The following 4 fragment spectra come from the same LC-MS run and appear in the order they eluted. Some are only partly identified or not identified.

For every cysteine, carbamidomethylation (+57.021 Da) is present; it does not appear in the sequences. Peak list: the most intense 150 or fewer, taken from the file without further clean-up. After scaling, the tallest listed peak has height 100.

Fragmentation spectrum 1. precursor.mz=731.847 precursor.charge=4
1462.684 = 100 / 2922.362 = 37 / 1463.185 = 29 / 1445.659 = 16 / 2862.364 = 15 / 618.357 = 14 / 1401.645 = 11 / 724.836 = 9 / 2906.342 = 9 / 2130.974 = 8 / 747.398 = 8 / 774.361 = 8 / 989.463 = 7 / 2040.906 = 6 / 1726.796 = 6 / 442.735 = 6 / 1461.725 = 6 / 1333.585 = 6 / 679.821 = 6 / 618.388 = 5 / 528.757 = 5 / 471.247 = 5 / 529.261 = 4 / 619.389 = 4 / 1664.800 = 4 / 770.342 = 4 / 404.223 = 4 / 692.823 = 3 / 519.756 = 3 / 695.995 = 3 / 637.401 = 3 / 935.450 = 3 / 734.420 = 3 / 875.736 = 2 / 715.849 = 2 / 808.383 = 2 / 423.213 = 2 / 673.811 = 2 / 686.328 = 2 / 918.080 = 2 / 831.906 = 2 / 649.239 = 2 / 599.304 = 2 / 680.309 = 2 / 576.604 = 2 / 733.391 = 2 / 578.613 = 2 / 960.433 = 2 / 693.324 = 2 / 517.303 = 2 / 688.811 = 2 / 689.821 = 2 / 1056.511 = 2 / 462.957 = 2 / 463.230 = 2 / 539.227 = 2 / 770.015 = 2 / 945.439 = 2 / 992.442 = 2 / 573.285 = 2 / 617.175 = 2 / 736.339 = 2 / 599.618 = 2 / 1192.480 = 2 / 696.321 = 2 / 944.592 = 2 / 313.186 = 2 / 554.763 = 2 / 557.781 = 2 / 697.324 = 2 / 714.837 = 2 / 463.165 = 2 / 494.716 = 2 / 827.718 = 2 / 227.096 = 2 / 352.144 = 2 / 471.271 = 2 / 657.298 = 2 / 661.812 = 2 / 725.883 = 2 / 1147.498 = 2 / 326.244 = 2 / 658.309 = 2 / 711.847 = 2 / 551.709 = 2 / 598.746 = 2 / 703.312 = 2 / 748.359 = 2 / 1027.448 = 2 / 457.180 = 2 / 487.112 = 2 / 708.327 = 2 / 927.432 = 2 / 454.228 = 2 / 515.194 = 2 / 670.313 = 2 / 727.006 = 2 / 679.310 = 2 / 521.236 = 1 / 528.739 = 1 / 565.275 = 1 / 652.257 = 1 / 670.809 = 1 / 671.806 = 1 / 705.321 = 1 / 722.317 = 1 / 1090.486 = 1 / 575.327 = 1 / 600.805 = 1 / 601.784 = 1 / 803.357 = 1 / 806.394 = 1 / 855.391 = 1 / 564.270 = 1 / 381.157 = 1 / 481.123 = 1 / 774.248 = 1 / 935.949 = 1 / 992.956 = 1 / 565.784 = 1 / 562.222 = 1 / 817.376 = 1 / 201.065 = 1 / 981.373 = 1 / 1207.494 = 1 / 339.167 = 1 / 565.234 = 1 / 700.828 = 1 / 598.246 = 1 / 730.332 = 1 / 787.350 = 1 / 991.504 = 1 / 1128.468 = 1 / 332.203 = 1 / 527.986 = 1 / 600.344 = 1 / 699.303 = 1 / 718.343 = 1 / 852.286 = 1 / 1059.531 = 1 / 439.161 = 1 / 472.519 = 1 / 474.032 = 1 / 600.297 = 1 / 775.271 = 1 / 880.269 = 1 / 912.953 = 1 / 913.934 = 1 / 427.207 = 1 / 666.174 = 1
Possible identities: no confident match

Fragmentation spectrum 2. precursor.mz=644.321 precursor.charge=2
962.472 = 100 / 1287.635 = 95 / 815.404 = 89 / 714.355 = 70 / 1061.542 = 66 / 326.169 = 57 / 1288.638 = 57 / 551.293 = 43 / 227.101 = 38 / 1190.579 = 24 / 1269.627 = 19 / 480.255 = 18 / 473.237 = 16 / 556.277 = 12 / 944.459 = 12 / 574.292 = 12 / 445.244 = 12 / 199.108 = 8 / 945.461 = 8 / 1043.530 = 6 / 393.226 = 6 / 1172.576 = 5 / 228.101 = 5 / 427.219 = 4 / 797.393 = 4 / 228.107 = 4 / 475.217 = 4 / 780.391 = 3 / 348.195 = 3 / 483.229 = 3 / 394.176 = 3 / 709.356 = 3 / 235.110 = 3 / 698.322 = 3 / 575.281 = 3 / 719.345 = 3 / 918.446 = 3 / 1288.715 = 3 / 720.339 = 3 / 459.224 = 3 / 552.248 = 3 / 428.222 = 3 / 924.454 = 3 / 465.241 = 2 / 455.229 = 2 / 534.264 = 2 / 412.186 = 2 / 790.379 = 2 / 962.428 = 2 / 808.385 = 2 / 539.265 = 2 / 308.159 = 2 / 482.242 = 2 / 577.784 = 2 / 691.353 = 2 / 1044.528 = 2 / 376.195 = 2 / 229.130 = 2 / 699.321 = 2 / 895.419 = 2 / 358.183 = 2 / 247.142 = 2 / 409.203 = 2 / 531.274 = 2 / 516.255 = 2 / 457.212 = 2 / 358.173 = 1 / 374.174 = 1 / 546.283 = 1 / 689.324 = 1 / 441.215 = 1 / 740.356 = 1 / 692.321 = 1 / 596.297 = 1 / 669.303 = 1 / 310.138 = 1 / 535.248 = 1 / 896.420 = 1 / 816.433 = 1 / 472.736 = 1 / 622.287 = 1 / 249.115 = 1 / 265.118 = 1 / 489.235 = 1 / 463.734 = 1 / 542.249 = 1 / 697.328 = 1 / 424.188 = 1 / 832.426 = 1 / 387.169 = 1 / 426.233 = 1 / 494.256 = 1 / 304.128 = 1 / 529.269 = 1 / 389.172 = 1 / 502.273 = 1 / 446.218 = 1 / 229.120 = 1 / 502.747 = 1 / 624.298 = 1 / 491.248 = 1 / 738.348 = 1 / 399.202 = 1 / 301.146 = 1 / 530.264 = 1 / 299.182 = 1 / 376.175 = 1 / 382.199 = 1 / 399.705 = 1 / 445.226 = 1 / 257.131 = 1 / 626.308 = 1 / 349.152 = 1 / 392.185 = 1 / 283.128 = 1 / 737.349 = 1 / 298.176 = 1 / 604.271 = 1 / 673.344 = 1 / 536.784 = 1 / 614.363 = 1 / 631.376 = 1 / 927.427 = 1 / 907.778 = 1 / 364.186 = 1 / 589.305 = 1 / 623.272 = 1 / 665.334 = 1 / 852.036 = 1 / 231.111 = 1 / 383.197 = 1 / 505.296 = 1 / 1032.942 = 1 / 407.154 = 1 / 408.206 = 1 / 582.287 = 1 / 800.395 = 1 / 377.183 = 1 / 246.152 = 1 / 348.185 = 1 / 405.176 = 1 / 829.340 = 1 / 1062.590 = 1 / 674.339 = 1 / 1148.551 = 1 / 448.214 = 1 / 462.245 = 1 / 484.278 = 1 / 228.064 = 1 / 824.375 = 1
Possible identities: no peptide assigned

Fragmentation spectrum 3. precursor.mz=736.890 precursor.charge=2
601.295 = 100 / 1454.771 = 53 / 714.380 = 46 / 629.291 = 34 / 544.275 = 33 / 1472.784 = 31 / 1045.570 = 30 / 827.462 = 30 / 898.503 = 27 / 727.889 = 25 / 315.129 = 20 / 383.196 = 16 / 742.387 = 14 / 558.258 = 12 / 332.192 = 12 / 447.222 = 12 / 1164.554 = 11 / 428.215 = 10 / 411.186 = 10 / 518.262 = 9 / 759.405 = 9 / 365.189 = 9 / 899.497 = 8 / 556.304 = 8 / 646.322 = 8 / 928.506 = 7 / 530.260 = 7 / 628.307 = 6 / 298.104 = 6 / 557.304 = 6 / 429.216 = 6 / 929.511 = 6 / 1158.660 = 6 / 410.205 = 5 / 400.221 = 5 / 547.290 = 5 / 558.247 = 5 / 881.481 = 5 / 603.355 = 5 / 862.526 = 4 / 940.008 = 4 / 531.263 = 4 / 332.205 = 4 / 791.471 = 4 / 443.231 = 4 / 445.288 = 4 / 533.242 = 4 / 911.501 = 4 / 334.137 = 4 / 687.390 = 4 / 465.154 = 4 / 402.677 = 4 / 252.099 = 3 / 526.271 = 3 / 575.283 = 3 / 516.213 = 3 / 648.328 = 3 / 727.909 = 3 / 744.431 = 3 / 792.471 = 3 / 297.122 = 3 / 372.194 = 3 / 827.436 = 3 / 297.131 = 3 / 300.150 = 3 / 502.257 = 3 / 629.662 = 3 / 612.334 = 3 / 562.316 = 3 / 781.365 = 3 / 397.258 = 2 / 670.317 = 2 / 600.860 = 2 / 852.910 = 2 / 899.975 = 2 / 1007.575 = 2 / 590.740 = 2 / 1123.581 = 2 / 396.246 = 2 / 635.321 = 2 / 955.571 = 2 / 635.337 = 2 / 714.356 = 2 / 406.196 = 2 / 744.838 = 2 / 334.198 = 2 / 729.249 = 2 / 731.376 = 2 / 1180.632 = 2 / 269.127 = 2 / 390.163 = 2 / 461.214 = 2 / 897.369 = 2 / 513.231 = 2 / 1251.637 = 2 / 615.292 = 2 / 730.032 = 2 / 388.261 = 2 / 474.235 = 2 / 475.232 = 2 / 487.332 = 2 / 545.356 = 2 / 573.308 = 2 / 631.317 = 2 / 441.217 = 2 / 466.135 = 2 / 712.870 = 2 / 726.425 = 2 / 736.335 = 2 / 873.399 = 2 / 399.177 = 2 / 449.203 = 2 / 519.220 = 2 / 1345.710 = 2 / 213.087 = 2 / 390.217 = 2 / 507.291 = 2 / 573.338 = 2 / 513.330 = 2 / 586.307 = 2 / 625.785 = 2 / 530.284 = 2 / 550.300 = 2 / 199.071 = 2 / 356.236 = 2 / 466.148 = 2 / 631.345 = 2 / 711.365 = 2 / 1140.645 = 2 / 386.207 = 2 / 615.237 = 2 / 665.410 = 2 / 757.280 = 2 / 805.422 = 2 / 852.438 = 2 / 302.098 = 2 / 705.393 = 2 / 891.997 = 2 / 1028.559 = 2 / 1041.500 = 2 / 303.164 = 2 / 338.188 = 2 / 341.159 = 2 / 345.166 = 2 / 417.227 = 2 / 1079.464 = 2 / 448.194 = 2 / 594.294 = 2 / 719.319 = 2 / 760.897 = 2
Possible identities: not identified

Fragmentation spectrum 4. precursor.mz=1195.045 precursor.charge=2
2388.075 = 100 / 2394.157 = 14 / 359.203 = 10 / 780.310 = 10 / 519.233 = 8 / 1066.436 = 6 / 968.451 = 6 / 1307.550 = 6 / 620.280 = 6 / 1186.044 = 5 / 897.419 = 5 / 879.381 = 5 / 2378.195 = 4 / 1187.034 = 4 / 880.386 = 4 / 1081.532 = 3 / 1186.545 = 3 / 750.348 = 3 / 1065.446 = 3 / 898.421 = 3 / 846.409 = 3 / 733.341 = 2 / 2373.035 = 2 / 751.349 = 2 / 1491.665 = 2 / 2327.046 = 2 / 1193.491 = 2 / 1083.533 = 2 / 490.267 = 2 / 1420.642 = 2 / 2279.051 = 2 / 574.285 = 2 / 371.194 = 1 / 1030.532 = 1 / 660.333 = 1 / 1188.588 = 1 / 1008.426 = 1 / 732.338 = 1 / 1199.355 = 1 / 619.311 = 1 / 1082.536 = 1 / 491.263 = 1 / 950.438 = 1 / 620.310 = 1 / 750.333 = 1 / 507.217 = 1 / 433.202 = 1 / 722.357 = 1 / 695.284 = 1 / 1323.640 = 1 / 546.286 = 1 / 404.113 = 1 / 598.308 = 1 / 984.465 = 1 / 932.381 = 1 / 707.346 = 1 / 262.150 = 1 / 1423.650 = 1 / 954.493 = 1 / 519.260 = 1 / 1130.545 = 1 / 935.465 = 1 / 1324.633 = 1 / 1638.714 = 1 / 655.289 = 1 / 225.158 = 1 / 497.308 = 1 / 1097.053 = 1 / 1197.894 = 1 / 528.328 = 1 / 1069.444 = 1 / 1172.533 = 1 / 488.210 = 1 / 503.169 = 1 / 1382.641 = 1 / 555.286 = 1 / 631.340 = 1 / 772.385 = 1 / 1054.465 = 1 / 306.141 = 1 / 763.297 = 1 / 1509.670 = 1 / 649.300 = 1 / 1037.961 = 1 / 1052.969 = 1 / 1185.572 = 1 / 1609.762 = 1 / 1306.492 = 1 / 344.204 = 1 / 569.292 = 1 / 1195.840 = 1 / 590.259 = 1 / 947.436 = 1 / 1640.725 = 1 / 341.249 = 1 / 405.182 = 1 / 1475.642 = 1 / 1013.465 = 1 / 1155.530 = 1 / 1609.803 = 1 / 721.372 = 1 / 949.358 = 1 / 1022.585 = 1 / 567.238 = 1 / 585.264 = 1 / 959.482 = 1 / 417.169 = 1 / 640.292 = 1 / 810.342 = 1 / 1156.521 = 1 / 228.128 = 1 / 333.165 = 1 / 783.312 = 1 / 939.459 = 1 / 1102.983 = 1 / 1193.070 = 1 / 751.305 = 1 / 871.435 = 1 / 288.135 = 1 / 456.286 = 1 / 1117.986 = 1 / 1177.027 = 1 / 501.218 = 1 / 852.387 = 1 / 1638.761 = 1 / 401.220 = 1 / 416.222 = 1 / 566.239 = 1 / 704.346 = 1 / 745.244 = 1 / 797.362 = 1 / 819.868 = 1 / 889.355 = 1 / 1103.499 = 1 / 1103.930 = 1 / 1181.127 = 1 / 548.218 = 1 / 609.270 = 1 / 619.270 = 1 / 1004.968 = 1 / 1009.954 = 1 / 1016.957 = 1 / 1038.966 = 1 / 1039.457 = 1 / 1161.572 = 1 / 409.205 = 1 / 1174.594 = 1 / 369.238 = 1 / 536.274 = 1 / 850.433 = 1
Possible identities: none found
Some peaks fit a peptide that may have been co-isolated: ALEGFTMFALNQGEVCTCPSR [z=2] - 262.150: y(2), 359.203: y(3), 371.194: b(4), 519.233: y(4), 619.311: b(6), 620.280: y(5), 750.348: b(7), 780.310: y(6), 879.381: y(7), 897.419: b(8), 968.451: b(9), 1008.426: y(8), 1065.446: y(9), 1081.532: b(10), 1307.550: y(11), 1323.640: b(12), 1491.665: y(13)

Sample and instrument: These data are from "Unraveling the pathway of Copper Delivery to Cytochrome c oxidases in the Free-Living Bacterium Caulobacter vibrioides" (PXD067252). Origin (species): Caulobacter vibrioides NA1000. Experimental condition: strain: NA1000; material: whole cells. Peptides were produced with trypsin as the protease. The instrument in this experiment was timsTOF Pro.